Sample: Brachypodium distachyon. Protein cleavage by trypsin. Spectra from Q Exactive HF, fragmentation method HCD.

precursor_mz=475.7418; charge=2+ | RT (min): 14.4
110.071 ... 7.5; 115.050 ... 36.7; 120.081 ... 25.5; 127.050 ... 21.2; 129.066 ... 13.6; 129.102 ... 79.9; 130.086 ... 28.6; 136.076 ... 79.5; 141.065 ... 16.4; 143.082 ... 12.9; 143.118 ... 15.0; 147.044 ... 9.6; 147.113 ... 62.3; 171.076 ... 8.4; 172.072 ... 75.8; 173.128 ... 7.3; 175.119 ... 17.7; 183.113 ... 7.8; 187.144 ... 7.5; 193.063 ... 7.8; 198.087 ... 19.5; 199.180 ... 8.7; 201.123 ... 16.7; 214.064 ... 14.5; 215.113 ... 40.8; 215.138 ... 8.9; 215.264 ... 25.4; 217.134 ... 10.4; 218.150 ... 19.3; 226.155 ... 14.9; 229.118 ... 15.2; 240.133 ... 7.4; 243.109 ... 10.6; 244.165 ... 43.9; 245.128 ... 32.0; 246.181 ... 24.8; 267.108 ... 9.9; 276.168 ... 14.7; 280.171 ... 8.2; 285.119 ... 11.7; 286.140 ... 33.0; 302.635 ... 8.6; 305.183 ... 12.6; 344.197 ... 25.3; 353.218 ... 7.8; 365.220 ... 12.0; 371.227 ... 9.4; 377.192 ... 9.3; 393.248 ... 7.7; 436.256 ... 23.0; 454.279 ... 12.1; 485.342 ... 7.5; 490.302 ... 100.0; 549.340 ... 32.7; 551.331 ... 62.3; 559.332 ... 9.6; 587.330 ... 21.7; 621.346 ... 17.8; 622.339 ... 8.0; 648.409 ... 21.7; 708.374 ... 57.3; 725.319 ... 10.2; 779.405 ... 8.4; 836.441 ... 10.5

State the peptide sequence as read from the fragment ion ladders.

Precursor at m/z 475.7418 and 2+, hence neutral mass 949.469 Da.

y series read C-terminus first; origin at water plus a proton (19.018):
y1 147.113: +128.095 = K
y2 246.181: +99.068 = V
y3 393.248: +147.067 = F
y4 490.302: +97.054 = P
y5 621.346: +131.044 = M
y6 708.374: +87.028 = S
y7 779.405: +71.031 = A
y8 836.441: +57.036 = G
Remainder from the last y ion to MH+: 114.04 = possibly N, or G + G

b fragments, read from the N-terminus, starting with one proton (1.007):
b? 115.050: +114.043 = possibly N, or G + G
b? 172.072: +57.022 = G
b? 243.109: +71.037 = A

These steps get as far as [114.043]GASMPFVK, leaving the gaps open.

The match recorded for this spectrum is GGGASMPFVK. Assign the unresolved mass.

Gap 114.043 -> GG (114.043)
The peptide's calculated mass is 949.469 Da.

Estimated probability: 0.99
Marked peaks:
115.050  b2
120.081  immonium F
129.102  y1-H2O
130.086  y1-NH3
147.113  y1
172.072  b3
215.113  a4
243.109  b4
246.181  y2
344.197  internal-PFV
393.248  y3
490.302  y4
621.346  y5
708.374  y6
779.405  y7
836.441  y8